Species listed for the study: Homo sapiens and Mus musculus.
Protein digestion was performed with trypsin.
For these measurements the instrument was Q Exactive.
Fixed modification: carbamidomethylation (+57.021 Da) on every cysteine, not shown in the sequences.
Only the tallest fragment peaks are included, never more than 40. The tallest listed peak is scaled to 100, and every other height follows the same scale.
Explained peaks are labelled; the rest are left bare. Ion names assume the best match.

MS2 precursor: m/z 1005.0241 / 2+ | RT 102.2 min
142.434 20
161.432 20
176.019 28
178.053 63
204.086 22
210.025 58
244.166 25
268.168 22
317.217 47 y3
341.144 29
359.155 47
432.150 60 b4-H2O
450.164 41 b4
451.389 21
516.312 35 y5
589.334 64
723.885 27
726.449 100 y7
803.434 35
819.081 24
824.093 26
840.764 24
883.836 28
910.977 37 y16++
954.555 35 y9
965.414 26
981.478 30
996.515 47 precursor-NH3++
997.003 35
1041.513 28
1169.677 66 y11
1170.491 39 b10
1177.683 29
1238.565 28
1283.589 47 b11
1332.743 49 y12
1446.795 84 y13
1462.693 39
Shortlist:
1) STCTINYSKDLPLAQGIK	0.99
Elemental formula: C87H145N23O29S
Share of listed intensity explained: 46%
Bond coverage: 10 of 17
Protein: Alpha-aminoadipic semialdehyde dehydrogenase (ALDH7A1, P49419)
Position in protein: 520-537
Observed mass: 2008.034 Da
Residues the ladder does not order: S1-T2, C3-T4, S8-K9, P12-L13, A14-Q15, G16-K18